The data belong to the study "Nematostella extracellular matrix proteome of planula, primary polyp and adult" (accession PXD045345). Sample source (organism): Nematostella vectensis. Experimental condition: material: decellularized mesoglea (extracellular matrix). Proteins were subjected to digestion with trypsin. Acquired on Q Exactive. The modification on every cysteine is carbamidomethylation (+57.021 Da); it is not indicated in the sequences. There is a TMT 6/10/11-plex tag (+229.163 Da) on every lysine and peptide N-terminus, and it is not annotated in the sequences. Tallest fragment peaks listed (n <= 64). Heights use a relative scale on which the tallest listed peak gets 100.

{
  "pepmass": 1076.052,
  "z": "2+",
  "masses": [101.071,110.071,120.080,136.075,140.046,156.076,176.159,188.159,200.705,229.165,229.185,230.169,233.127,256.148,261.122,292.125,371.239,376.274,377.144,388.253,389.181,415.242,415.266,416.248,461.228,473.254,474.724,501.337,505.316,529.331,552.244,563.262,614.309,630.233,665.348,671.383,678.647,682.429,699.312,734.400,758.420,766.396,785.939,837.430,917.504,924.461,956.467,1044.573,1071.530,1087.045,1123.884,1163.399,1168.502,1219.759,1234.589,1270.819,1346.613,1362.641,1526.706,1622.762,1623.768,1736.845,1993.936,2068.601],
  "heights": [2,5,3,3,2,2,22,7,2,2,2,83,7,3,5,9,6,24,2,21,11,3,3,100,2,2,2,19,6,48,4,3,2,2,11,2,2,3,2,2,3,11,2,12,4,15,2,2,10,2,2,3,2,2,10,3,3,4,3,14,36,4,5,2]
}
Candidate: WIPYQYFSATCEK
ID confidence: 99%
Chemical formula: C96[13C]8H149N19[15N]2O26S; Calculated monoisotopic mass: 2150.0912 Da; Matched intensity: 73%; Backbone bonds with an ion: 11 of 12; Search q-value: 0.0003; Protein: Laminin subunit gamma-1 (NEMVEDRAFT_v1g119462, A7SIF3); Protein's organism: Nematostella vectensis; Order not shown by the fragments: P3-Y4
Annotation: Q immonium 101.071, F immonium 120.080, Y immonium 136.075, tag ion 230.169, PY-CO internal 233.127, PY internal 261.122, YQ internal 292.125, y1 376.274, a1 388.253, PYQ internal 389.181, b1 416.248, a2 501.337, y2 505.316, b2 529.331, PYQY internal 552.244, y3 665.348, PYQYF internal 699.312, y4 766.396, y5 837.430, b5 917.504, y6 924.461, y7 1071.530, y8 1234.589, y9 1362.641, y11 1622.762